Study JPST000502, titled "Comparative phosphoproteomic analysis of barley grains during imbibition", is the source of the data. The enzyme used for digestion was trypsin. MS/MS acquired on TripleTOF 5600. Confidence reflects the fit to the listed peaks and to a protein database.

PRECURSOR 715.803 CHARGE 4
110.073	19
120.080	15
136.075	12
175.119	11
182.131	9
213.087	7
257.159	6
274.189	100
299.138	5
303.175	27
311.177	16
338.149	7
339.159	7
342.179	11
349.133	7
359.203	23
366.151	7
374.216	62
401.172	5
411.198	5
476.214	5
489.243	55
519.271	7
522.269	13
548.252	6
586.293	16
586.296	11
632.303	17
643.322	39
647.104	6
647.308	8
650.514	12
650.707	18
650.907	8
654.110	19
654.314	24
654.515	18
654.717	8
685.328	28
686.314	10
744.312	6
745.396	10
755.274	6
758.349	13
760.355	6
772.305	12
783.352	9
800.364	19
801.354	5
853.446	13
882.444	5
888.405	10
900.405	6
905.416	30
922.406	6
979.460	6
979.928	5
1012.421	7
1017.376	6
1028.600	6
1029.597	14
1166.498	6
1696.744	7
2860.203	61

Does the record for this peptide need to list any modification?
No modification to report.

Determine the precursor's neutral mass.
That works out to 2859.183 Da: (m/z − 1.00728) × 4.

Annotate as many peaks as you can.
ion	m/z
y1	175.119
y3	359.203
y4	522.269
y5	685.328
y6	800.364
y12^2	783.352
y13	1696.744
y14^2	922.406
y19^2	1166.498
b3	366.151
b7	772.305
b9	1017.376
y3-NH3	342.179
b7-NH3	755.274
imm H	110.073
imm F	120.080
imm Y	136.075

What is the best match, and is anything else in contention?
NNHYDGAMNFMHRDEEVDYYPSR
Assignment confidence: 99%
Close rivals: -

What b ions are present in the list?
b3, b7 and b9.

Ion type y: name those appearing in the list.
y1, y3, y4, y5, y6, y12, y13, y14 and y19.